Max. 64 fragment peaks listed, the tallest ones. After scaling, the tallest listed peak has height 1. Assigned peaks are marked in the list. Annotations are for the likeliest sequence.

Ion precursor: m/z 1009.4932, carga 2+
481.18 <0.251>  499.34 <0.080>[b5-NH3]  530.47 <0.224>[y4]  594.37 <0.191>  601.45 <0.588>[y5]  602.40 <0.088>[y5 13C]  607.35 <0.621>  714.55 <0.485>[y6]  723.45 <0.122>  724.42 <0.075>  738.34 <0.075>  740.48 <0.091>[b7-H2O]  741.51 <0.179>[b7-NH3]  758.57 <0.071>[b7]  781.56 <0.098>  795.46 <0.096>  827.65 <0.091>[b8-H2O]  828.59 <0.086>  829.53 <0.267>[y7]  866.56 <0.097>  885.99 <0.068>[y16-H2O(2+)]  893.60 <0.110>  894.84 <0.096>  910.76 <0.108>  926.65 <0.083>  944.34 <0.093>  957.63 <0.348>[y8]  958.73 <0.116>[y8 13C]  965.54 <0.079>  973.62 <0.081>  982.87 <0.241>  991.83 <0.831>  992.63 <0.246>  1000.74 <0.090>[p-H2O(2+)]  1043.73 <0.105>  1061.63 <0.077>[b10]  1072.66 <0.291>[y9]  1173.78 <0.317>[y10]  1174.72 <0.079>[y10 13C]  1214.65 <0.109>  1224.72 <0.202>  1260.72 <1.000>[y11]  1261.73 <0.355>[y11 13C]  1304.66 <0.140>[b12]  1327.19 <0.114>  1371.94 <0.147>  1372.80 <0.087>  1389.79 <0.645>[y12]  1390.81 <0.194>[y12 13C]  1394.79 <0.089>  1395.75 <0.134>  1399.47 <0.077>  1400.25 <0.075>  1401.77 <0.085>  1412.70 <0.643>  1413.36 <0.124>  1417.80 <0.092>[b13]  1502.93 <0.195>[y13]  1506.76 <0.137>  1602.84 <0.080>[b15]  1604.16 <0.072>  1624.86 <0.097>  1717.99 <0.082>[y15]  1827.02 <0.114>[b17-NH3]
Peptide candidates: {"QTANTLESTDQDIANQIR": "99%"}
PTMs: none
Chemical formula: C81H136N26O34
Calculated mass: 2016.9712 Da
Precursor error: +0.3 ppm
Intensity explained: 52%
Cleavages seen: 12 of 17
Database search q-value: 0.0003
Organism: Bacillus subtilis
Neutral mass: 2016.972 Da

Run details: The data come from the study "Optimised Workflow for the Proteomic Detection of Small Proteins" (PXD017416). The analysed material came from Bacillus subtilis subsp. subtilis str. 168. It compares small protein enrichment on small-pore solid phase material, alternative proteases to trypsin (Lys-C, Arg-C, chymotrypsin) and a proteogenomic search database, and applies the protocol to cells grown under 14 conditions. Conditions of this sample: strain: 168 trp+; material: cells (intracellular proteins); extract: Arg-C digest; method: LTQ Orbitrap Elite, CID. Digested with trypsin. Fragmented using CID. Fragments were measured at unit resolution, so match them within 0.5 m/z.